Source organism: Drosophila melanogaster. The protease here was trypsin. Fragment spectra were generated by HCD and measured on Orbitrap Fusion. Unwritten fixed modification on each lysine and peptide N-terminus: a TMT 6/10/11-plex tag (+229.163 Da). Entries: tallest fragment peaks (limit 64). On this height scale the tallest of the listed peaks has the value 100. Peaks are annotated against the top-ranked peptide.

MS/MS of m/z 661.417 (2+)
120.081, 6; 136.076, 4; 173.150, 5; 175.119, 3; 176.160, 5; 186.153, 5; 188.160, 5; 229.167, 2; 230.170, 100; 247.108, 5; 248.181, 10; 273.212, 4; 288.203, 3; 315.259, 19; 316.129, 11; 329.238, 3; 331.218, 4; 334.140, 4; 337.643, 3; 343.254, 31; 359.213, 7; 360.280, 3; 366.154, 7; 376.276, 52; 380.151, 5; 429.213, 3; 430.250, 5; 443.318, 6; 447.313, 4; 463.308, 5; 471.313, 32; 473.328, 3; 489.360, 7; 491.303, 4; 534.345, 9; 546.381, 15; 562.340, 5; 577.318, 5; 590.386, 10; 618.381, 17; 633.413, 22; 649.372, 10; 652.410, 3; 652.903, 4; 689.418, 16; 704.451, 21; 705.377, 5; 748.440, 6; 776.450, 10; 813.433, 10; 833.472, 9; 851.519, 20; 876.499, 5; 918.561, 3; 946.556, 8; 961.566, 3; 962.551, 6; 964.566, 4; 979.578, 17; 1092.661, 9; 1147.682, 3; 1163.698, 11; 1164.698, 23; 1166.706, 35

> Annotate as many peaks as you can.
{"120.081": "imm(F)", "230.170": "intact tag", "315.259": "a1", "343.254": "b1", "376.276": "y1", "443.318": "a2", "471.313": "b2", "489.360": "y2", "546.381": "y3", "590.386": "a3", "618.381": "b3", "633.413": "y4", "652.410": "parent-H2O^2", "652.903": "parent-NH3^2", "689.418": "b4", "704.451": "y5", "776.450": "b5", "833.472": "b6", "851.519": "y6", "918.561": "a7", "946.556": "b7", "961.566": "y7-H2O", "962.551": "y7-NH3", "979.578": "y7"}

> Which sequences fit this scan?
LQFASGLK - very strong

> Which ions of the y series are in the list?
y1, y2, y3, y4, y5, y6 and y7.

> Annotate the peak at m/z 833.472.
For m/z 833.472, the assignment is b6: the first 6 residues (LQFASG), charge 1+.